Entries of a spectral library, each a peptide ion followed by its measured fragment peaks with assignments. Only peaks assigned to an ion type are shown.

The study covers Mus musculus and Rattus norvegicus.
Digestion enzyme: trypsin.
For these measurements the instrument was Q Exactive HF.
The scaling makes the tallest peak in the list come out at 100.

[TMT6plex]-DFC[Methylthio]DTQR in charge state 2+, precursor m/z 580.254
112.086: 9.3 imm. R-NH3
120.080: 48.6 imm. F
158.091: 14.8 y1-NH3
175.118: 55.2 y1
230.169: 100.0 whole tag
286.149: 9.2 y2-NH3
303.175: 12.9 y2
317.200: 6.8 a1
345.195: 56.5 b1
387.197: 2.8 y3-NH3
404.222: 54.6 y3
464.266: 15.7 a2
492.261: 17.1 b2
519.250: 2.3 y4
571.250: 7.4 parent-H2O++
641.258: 10.9 b3
756.285: 72.1 b4
815.314: 18.4 y6
839.316: 2.9 b5-H2O
857.333: 10.4 b5
985.388: 4.2 b6
Estimated confidence: firm

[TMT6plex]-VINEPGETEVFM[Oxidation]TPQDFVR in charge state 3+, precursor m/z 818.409
120.080: 40.5 imm. F
155.081: 15.5 internal PG
158.092: 5.7 y1-NH3
175.118: 24.1 y1
187.070: 3.6 internal GE
203.102: 4.5 internal ET-CO
213.086: 9.1 internal ET-H2O
219.148: 8.7 internal VF-CO
226.117: 10.5 internal PQ
230.169: 84.6 whole tag
231.096: 12.0 internal ET
244.091: 7.9 internal NE
247.143: 4.6 internal VF
257.160: 3.8 y2-NH3
274.186: 5.6 y2
284.123: 21.7 internal EPG
295.109: 5.6 internal FM[Oxidation]
301.242: 27.8 a1
329.236: 53.6 b1
341.143: 20.8 internal NEP
381.199: 6.7 y6++
385.169: 5.1 internal PGET
396.156: 3.9 internal FM[Oxidation]T
414.325: 6.4 a2
421.253: 24.4 y3
442.320: 28.4 b2
514.213: 4.2 internal PGETE
528.369: 7.7 a3
536.280: 8.4 y4
556.363: 39.4 b3
569.769: 4.0 y9-H2O++
657.410: 21.2 a4
664.340: 4.9 y5
685.405: 100.0 b4
744.364: 3.3 y6-NH3
761.390: 53.9 y6
839.478: 16.4 b6
844.426: 3.4 y7-H2O
862.436: 27.6 y7
940.528: 4.4 a7
945.476: 11.3 y8-CH4SO
968.521: 24.8 b7
991.461: 3.7 y8-H2O
1009.474: 11.3 y8
1051.557: 6.1 b8-H2O
1069.567: 5.1 b8
1092.541: 20.0 y9-CH4SO
1156.540: 18.1 y9
1191.610: 6.7 y10-CH4SO
1198.610: 22.6 b9
1255.613: 6.4 y10
1297.676: 13.8 b10
Estimated confidence: firm